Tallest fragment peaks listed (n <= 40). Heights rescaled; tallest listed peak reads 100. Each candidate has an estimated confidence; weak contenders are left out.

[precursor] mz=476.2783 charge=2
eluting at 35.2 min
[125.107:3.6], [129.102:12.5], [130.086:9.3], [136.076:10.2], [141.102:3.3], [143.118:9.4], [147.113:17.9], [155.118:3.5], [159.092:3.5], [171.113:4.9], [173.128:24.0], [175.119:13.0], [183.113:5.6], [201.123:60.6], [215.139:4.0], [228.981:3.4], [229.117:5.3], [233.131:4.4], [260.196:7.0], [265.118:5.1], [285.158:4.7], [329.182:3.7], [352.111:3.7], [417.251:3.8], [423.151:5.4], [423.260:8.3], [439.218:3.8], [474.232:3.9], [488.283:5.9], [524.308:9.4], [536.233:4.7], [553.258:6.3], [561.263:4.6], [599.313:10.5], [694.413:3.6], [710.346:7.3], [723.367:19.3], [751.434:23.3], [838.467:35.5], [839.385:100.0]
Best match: LSGGITYLK, probability 0.99
Modifications: none
Formula: C44H74N10O13
Mass error: -1.7 ppm
Cleavages seen: 7 of 8
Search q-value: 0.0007
Measured neutral mass: 950.542 Da
Labelled peaks: 129.102 = y(1)-H2O | 130.086 = y(1)-NH3 | 136.076 = imm. Y | 143.118 = internal GI-CO | 147.113 = y(1) | 171.113 = internal GI | 173.128 = a(2) | 183.113 = b(2)-H2O | 201.123 = b(2) | 215.139 = internal IT | 260.196 = y(2) | 265.118 = internal TY | 329.182 = internal GGIT | 423.260 = y(3) | 524.308 = y(4) | 694.413 = y(6) | 751.434 = y(7) | 838.467 = y(8)

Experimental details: The sample: organism: Metallosphaera javensis and Candidatus Micrarchaeota ARM-1; material: whole cells; treatment: co-culture with symbiont ARM-1. The enzyme used for digestion was trypsin. Spectra were acquired by HCD fragmentation; the instrument was Orbitrap Exploris 480.